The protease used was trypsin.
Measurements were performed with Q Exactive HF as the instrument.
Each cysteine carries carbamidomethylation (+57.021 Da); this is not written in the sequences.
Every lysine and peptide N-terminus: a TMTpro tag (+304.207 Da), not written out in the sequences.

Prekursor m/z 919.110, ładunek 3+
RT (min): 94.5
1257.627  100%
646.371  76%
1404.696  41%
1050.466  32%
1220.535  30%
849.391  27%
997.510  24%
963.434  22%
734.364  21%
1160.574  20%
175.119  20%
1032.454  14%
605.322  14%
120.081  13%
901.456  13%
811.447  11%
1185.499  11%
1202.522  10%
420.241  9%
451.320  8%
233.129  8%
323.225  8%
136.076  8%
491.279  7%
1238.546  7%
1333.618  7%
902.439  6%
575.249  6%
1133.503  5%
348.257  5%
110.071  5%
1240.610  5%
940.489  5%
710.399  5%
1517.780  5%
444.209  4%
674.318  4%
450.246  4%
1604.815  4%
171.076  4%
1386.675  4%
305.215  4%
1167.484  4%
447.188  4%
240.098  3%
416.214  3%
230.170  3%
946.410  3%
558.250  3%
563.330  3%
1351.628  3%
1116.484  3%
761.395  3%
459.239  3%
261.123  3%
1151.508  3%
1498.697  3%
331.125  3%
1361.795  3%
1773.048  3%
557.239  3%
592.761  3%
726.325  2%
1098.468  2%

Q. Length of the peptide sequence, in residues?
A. The peptide is 21 residues long.

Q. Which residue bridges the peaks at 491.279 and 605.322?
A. Spacing 114.043 -> asparagine (N), residue mass 114.043.

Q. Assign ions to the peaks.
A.
- y1, 175.119
- y3, 450.246
- y4, 563.330
- y5, 710.399
- y6, 811.447
- y7, 940.489
- y8, 997.510
- y9, 1160.574
- y10, 1257.627
- y11, 1404.696
- y12, 1517.780
- y13, 1604.815
- b1, 420.241
- b2, 491.279
- b3, 605.322
- b4, 734.364
- b5, 849.391
- b6, 963.434
- b7, 1050.466
- b8, 1151.508
- b9, 1238.546
- b10, 1351.628
- b11, 1498.697
- y10-NH3, 1240.610
- y11-H2O, 1386.675
- b6-NH3, 946.410
- b7-H2O, 1032.454
- b8-H2O, 1133.503
- b9-H2O, 1220.535
- b10-H2O, 1333.618
- internal-PY-CO, 233.129
- internal-PY, 261.123
- internal-PYGE, 447.188
- Imm-F, 120.081
- Imm-Y, 136.076
- cleaved tag, 305.215

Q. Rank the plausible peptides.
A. DANEDNSTSIFPYGETFLFQR - very high

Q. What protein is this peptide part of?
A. ArfGAP with RhoGAP domain, ankyrin repeat and PH domain 2 (Arap2, A0ABK0LIB6), residues 319 to 339.

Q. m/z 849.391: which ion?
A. For m/z 849.391, the assignment is b5: the first 5 residues (DANED), charge 1+.